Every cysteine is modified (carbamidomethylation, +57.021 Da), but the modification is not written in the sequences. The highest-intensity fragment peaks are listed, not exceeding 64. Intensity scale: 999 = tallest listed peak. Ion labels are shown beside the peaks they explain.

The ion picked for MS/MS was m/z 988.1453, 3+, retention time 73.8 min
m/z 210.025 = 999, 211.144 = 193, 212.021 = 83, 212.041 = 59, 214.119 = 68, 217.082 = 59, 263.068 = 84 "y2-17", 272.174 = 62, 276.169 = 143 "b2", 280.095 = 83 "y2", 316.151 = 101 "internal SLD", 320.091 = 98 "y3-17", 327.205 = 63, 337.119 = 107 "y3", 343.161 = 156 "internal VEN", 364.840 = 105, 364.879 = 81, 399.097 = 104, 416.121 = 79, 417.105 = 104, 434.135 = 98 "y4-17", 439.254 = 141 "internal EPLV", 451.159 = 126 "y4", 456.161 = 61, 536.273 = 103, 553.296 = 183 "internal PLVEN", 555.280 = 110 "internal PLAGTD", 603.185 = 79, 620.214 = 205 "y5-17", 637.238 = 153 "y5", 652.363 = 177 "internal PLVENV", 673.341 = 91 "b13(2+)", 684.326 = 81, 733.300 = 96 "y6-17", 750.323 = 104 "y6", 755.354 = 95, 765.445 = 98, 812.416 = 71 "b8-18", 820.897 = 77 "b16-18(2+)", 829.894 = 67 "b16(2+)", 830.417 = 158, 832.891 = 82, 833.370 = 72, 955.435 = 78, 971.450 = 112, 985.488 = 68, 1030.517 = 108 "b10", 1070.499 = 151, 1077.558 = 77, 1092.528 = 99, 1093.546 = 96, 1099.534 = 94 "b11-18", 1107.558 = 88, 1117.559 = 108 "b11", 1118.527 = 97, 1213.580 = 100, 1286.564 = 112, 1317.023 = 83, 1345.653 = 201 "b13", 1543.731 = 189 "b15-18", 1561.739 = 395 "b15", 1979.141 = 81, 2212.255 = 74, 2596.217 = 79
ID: FKPLAGTDEASLDSEPLVENVLWNGNM[Oxidation]
Confidence: highly likely, 90%
Explained intensity: 45%
From protein: Coilin (COIL, Q8RWK8)
Residues: 340-366
Species: Arabidopsis thaliana
Precursor neutral mass: 2961.414 Da
Peptide ends: one end was not made by the enzyme

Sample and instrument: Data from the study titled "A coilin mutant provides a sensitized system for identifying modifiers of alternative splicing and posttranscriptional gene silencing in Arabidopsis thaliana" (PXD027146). Organism: Arabidopsis thaliana. Sample conditions: strain: Col-0; material: seedlings; time: 2 weeks old. Proteolysis was carried out with trypsin. Mass spectrometer: Q Exactive. Fragmentation method: HCD.